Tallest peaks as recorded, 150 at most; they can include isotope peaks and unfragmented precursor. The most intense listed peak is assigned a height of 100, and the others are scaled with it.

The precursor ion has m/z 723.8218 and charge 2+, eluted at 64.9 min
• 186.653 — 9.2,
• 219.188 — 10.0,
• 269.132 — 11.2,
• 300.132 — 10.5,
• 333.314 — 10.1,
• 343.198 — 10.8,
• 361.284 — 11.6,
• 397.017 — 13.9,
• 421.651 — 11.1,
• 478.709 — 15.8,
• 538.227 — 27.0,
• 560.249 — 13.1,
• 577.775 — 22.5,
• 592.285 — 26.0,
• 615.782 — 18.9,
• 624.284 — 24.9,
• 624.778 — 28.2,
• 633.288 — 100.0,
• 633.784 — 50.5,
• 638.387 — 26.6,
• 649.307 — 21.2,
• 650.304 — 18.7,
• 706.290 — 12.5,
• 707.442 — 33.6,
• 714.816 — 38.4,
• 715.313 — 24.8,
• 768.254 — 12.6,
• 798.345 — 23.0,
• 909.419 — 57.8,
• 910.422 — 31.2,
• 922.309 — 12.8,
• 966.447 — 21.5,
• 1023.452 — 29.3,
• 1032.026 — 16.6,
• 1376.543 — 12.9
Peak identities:
538.227  y6
798.345  y8
592.285  b6
649.307  b7
909.419  b9
966.447  b10
633.288  b14++
560.249  b13-H2O++
624.284  b14-H2O++
624.778  b14-NH3++
714.816  p-H2O++
300.132  int(GGGQ)
715.313  p-H2O++ iso1
910.422  b9 iso1
Matches:
#1 FGGRSSGPYGGGGQY (prob. 0.90)
Modifications: none | Formula: C63H87N19O21 | Error: -2.3 ppm | Matched intensity: 55% | Cleavages seen: 5 of 14 | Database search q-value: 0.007 | Neutral mass: 1445.629 Da | Order taken from the database: F1-S6, P8-Y9, G11-Q14

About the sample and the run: Source organism: Homo sapiens. The study profiles HLA class I and class II (HLA-DR) ligandomes of primary acute myeloid leukemia tumor samples and two AML cell lines to look for endogenous neoantigens from recurrent shared mutations such as NPM1. Thirteen patient PBMC samples were each measured three times with complementary acquisition methods on an Orbitrap Elite, and the cell lines were measured on a Fusion Lumos. Sample details: material: peripheral blood mononuclear cells; clinical group: acute myeloid leukemia; extract: HLA-bound peptides (immunoprecipitation). These are peptides measured without any protease digest. Ions fragmented via CID.